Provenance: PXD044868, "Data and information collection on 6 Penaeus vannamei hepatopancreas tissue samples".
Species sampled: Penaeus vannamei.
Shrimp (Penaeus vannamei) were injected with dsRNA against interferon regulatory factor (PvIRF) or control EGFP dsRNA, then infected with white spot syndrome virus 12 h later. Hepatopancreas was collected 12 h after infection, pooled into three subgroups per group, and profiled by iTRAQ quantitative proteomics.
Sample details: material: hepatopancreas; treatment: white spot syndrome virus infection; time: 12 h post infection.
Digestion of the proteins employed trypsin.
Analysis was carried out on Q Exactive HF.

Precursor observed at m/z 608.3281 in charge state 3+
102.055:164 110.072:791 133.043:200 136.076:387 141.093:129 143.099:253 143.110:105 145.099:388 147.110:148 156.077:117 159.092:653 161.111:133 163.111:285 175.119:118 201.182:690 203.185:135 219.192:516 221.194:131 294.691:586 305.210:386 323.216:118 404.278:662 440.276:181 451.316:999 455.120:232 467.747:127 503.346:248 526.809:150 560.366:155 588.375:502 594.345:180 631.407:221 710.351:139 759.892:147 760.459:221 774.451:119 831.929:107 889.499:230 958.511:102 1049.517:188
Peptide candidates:
1. (+304.21)-VVGAEEC(+57.02)WHK(+304.21) (99%)
Modifications: an iTRAQ 8-plex tag on the N-terminus, carbamidomethylation on C7 and an iTRAQ 8-plex tag on K10
Theoretical neutral mass: 1821.9657 Da
Error: -1.8 ppm
Matched intensity: 56%
Backbone bonds with an ion: 8 of 9
Protein: Putative agmatinase, mitochondrial-like (C7M84_003571, A0A3R7MBY7)
Protein's organism: Penaeus vannamei
Precursor neutral mass: 1821.962 Da
Ion assignments: 451.316 y1, 110.072 imm(H), 404.278 b1, 159.092 imm(W), 294.691 y2²⁺, 588.375 y2, 305.210 whole tag, 503.346 b2, 889.499 b6, 631.407 b4, 133.043 imm(C(cam)), 1049.517 b7, 102.055 imm(E), 560.366 b3, 710.351 y9²⁺, 467.747 y4²⁺, 774.451 y3